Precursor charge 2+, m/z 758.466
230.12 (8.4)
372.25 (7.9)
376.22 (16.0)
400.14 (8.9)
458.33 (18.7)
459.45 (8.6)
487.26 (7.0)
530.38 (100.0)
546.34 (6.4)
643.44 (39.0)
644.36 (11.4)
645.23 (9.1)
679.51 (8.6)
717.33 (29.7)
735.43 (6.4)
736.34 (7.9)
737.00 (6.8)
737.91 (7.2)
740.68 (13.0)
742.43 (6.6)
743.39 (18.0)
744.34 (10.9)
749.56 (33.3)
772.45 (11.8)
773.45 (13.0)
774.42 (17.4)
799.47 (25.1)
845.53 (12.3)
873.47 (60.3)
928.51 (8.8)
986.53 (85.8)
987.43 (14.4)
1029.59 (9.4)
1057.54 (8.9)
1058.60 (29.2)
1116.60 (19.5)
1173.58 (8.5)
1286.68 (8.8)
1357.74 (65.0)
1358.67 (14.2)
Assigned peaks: 376.22 is y1+ +K(+229.16), 530.38 is y3+ +PG, 643.44 is y4+ +L, 742.43 is y5+ +V, 799.47 is y6+ +G, 928.51 is y7+ +E, 1029.59 is y8+ +T, 1116.60 is y9+ +S, 400.14 is b2+ +(+229.16)-GI, 487.26 is b3+ +S, 717.33 is b5+ +TE, 774.42 is b6+ +G, 873.47 is b7+ +V, 986.53 is b8+ +L, 372.25 is a2+, 749.56 is p-H2O++, 644.36 is y4+ iso1, 987.43 is b8+ iso1
Match: (+229.16)-GISTEGVLPGK(+229.16) (99%)
Mods: a TMT 6/10/11-plex tag on the N-terminus and a TMT 6/10/11-plex tag on K11
Elemental formula: C62[13C]8H120N14[15N]2O20
Calculated monoisotopic mass: 1514.9074 Da
Backbone bonds with an ion: 8 of 10
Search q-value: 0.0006
Organism: Escherichia coli

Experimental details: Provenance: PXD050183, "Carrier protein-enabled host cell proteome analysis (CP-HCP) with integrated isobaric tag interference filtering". The origin of the sample is Escherichia coli. The sample: strain: DH5-alpha; material: cell lysate digest; medium: LB broth. Peptides were generated by digestion with trypsin. Instrument: Orbitrap Fusion; fragmentation: CID. Fragment tolerance: 0.5 m/z.